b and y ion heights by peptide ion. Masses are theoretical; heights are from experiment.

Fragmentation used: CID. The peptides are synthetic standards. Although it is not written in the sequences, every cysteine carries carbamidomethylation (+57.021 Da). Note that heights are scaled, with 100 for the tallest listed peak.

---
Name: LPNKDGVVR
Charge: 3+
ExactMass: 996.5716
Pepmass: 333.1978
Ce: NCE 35
mz_values: [211.144,274.187,284.658,362.703,394.225,430.277,442.751]
intensity_values: [2.0,3.0,2.0,1.0,14.0,1.0,100.0]
assignment: ["b2","y2","b5^2","b7^2","y7^2","y4","y8^2"]

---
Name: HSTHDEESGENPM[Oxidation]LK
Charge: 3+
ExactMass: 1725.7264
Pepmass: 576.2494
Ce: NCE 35
mz_values: [225.098,232.106,260.197,289.620,309.668,354.141,374.189,407.232,418.662,446.216,462.178,463.205,490.689,504.285,510.737,555.210,612.232,618.328,632.772,707.274,734.276,747.371,751.825,790.818,795.341,804.392,836.317,891.424,923.349,980.370,1020.467,1109.413,1149.509]
intensity_values: [2.0,3.0,2.0,19.0,1.0,32.0,2.0,1.0,57.0,6.0,41.0,8.0,15.0,30.0,2.0,100.0,18.0,24.0,2.0,4.0,8.0,11.0,2.0,11.0,12.0,31.0,7.0,33.0,1.0,1.0,10.0,2.0,2.0]
assignment: ["b2","b4^2","y2","b5^2","y5^2","b6^2","y6^2","y3","b7^2","y8^2","b8^2","b4","b9^2","y4","y9^2","b10^2","b11^2","y5","y11^2","b6","b13^2","y6","y13^2","b14^2","y14^2","y7","b7","y8","b8","b9","y9","b10","y10"]

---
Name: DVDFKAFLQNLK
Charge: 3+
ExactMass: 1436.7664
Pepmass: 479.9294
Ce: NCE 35
mz_values: [215.103,468.745,502.298,554.829,612.343,615.382]
intensity_values: [7.0,2.0,2.0,3.0,100.0,1.0]
assignment: ["b2","b8^2","y4","y9^2","y10^2","y5"]

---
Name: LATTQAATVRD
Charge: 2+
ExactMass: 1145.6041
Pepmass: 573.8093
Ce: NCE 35
mz_values: [185.128,286.176,290.146,380.701,387.224,389.214,431.225,481.749,490.262,507.291,515.282,561.299,586.320,632.336,657.357,758.404,760.395,857.473,861.442,962.490,1033.527]
intensity_values: [4.0,4.0,33.0,3.0,3.0,14.0,2.0,27.0,38.0,100.0,17.0,30.0,8.0,43.0,15.0,6.0,18.0,16.0,13.0,20.0,2.0]
assignment: ["b2","b3","y2","y7^2","b4","y3","y8^2","y9^2","y4","b10^2","b5","y5","b6","y6","b7","b8","y7","b9","y8","y9","y10"]

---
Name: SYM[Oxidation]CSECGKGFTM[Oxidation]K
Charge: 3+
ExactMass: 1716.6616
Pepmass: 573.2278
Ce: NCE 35
mz_values: [251.103,392.705,398.138,472.720,537.241,542.264,558.169,580.757,599.286,660.773,734.290,934.274]
intensity_values: [5.0,1.0,2.0,6.0,6.0,2.0,2.0,4.0,3.0,26.0,100.0,1.0]
assignment: ["b2","y7^2","b3","y8^2","y9^2","y4","b4","y10^2","y5","y11^2","y12^2","b7"]

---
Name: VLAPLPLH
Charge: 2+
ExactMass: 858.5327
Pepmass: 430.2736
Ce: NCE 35
mz_values: [213.160,284.197,288.679,324.197,366.214,381.250,494.334,576.350,647.388,760.472]
intensity_values: [66.0,56.0,10.0,41.0,4.0,4.0,2.0,100.0,96.0,2.0]
assignment: ["b2","b3","y5^2","y6^2","y3","b4","b5","y5","y6","y7"]